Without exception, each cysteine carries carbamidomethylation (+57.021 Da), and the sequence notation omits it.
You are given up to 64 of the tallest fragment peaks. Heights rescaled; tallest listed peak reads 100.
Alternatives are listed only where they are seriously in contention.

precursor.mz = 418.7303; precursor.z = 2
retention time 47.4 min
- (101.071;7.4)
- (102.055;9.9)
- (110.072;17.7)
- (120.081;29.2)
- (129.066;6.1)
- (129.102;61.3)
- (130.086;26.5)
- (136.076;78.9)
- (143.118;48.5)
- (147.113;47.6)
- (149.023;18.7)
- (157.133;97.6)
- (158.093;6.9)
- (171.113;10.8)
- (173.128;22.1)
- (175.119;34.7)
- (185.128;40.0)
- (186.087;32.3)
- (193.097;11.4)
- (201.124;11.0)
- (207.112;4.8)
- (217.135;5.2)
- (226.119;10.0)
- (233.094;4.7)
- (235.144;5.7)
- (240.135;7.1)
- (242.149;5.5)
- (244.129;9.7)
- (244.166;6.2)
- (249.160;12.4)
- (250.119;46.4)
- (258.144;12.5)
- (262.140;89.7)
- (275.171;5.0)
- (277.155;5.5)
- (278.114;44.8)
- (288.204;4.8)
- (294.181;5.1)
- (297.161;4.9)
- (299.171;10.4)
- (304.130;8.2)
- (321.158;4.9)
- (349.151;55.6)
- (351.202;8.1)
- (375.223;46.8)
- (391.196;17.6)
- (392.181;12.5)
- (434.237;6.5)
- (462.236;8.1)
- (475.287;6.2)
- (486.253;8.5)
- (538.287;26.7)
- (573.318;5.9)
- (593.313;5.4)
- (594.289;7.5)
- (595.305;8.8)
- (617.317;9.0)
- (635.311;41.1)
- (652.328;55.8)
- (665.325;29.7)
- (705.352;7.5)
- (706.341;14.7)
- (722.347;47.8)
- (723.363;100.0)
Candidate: LANYIDK
Match probability: 70%
Not ruled out: LANYLDK - 25%
The sequence fits with Ile and with Leu.
Observed mass: 835.446 Da
Matched peaks, taking the likeliest candidate:
129.10	y1-H2O
130.09	y1-NH3
136.08	immonium Y
147.11	y1
157.13	a2
158.09	int. AN-CO
185.13	b2
186.09	int. AN
244.13	y2-H2O
249.16	int. YI-CO
250.12	int. NY-CO
262.14	y2
277.16	int. YI
278.11	int. NY
299.17	b3
349.15	int. ANY
375.22	y3
391.20	int. NYI
392.18	int. YID
434.24	a4
462.24	b4
538.29	y4
652.33	y5
705.35	y6-H2O
706.34	y6-NH3
723.36	y6

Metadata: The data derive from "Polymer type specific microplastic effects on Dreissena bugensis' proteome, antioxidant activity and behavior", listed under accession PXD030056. The analysed material came from Dreissena rostriformis bugensis. Experimental condition: material: digestive gland. The digesting enzyme was trypsin. Tandem mass spectra were obtained on Q Exactive HF-X.